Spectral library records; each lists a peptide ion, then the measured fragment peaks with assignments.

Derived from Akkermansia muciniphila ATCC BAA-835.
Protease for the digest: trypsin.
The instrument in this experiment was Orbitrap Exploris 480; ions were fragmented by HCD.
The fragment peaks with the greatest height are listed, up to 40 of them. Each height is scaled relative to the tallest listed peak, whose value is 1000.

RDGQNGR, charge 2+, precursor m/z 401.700
280.1566, 1000
393.1880, 631 (prec-NH3^2)
392.6936, 399 (prec-H2O^2)
384.1823, 339
175.1191, 321 (y1)
272.1719, 152
384.6776, 129
129.1021, 98
542.2803, 90
346.1846, 90 (y3)
362.1876, 87
646.2939, 76 (y6)
112.0869, 71 (imm R-NH3)
657.3057, 70
329.1569, 67 (b3)
385.2236, 66
373.2386, 64
232.1411, 64 (y2)
226.1180, 63
362.6827, 63
158.0923, 60 (y1-NH3)
383.2070, 57
286.1891, 54
303.2139, 53
373.1820, 49
228.1344, 48
363.1718, 46
101.0712, 46 (imm Q)
372.1785, 42
286.1505, 41
337.6700, 39
244.1322, 39
375.6677, 39
240.1342, 37
376.1611, 36
254.1608, 36
358.2115, 35
227.0661, 34
355.1481, 33
272.1360, 33 (b2)
How sure: near certain, 99%

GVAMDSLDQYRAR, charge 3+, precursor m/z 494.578
663.3170, 1000 (y11^2)
129.1022, 797 (a2)
562.2787, 448 (y9^2)
504.7649, 421 (y8^2)
627.7982, 380 (y10^2)
157.0971, 229 (b2)
347.1931, 209 (y5^2)
745.4609, 123
558.3226, 109
228.1349, 91 (b3)
175.0900, 81
127.0865, 80
120.0808, 78
791.3795, 72 (y6-NH3)
175.1187, 70 (y1)
635.8676, 63
453.2575, 57
230.1612, 52
110.0713, 47
453.5106, 41
604.0073, 37
676.3534, 37 (y5-NH3)
1106.5292, 36 (y9-NH3)
585.2712, 35
498.2073, 34
488.5720, 34 (prec-H2O^3)
404.7074, 33 (y6^2)
147.1129, 32
104.0528, 32 (imm M)
136.0756, 31 (imm Y)
693.3790, 31 (y5)
183.1134, 31
654.8098, 30 (y11-NH3^2)
578.3396, 30
301.1299, 28
380.1914, 27
991.4968, 27 (y8-NH3)
553.7688, 27 (y9-NH3^2)
725.3342, 27
553.2755, 27 (y9-H2O^2)
How sure: near certain, 99%

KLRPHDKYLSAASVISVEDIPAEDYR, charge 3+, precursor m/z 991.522
750.3414, 1000 (y6)
783.9412, 963 (b14^2)
1293.5958, 823 (y11)
840.4833, 781 (b15^2)
1107.4948, 659 (y9)
1406.6807, 499 (y12)
774.9364, 486 (b14-H2O^2)
734.4083, 478 (b13^2)
338.1821, 449 (y2)
690.8911, 402 (b12^2)
863.4261, 385 (y7)
978.4534, 349 (y8)
1206.5619, 346 (y10)
1112.1167, 340 (b20^2)
1055.5729, 335 (b19^2)
884.0021, 317 (b16^2)
933.5357, 279 (b17^2)
769.9435, 242
747.4276, 238 (b6)
924.5300, 234 (b17-H2O^2)
874.9947, 221 (b16-H2O^2)
725.4008, 217 (b13-H2O^2)
655.3727, 199 (b11^2)
998.0558, 184 (b18^2)
398.2851, 126 (b3)
576.3376, 120 (b9^2)
831.4786, 98 (b15-H2O^2)
619.8539, 92 (b10^2)
761.4355, 91
826.4908, 89
1592.7849, 85 (y14)
1505.7471, 82 (y13)
766.4246, 79
1318.2010, 72 (b24^2)
1151.6759, 67 (b9)
632.3971, 65 (b5)
676.8926, 64
1098.1140, 62
1103.6030, 60 (b20-NH3^2)
453.2094, 60 (y3)
How sure: near certain, 99%

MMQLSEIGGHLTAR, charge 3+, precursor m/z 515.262
711.3898, 1000 (y7)
104.0529, 566 (imm M)
187.0897, 536
1040.5485, 489 (y10)
520.7778, 453 (y10^2)
235.0935, 443 (a2)
784.4307, 428
632.8387, 397 (y12-NH3^2)
824.4740, 382 (y8)
632.3440, 299 (y12-H2O^2)
577.3201, 266 (y11^2)
412.7406, 264 (y8^2)
671.3487, 251
101.0709, 210 (imm Q)
260.1062, 200 (int MQ)
654.3711, 189 (y6)
356.1992, 177 (y7^2)
460.2917, 164 (y4)
953.5167, 160 (y9)
391.1464, 156 (b3)
217.0817, 154 (int SE)
214.1549, 153 (int QL-CO)
347.2039, 151 (y3)
421.8985, 146
197.1281, 136 (int LT-H2O)
263.0881, 135 (b2)
312.1555, 127 (int LSE-H2O)
579.3609, 124
1153.6373, 117 (y11)
468.2579, 110 (y9-H2O^2)
330.1650, 108 (int LSE)
142.0685, 106
597.3475, 104 (y5)
190.0719, 104
602.3165, 99
477.2635, 91 (y9^2)
129.1024, 91
242.1496, 87 (int QL)
215.1384, 80 (int LT)
175.1191, 77 (y1)
How sure: near certain, 99%